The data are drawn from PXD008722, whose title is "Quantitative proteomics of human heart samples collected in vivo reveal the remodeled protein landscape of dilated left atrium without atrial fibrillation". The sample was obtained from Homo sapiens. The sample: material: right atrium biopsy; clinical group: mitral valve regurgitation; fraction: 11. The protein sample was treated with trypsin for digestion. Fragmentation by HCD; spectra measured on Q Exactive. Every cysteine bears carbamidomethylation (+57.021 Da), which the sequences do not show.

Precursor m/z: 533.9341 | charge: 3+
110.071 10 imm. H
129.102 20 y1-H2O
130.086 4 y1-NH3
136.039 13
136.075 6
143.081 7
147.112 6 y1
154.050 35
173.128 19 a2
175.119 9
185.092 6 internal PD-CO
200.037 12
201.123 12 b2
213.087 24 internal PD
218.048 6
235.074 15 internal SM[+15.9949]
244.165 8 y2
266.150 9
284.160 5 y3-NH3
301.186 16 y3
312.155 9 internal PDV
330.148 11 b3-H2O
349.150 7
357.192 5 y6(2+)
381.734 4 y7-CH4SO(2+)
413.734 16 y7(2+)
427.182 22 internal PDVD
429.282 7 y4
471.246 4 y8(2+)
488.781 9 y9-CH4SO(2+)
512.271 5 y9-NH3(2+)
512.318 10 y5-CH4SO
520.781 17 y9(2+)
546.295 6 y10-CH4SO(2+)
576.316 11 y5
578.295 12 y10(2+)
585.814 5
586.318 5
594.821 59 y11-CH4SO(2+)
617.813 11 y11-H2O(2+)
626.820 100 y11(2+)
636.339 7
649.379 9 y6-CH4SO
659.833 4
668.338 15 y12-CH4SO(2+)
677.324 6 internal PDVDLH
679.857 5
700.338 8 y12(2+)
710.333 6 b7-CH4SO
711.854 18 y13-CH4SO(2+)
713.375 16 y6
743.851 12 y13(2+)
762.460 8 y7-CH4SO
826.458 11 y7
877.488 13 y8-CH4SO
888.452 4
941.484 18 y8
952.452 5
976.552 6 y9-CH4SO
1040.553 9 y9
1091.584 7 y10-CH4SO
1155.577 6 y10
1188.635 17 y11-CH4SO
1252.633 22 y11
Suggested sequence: ISM[+15.9949]PDVDLHM[+15.9949]KGPK (secure)
Chemical formula: C68H114N18O22S2
Calculated monoisotopic mass: 1598.7797 Da
Precursor error: +0.5 ppm
Bond coverage: 13 of 13
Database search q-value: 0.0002
From protein: Neuroblast differentiation-associated protein AHNAK (AHNAK, Q09666)
Protein positions: 946-959
Observed mass: 1598.780 Da
Order taken from the database: none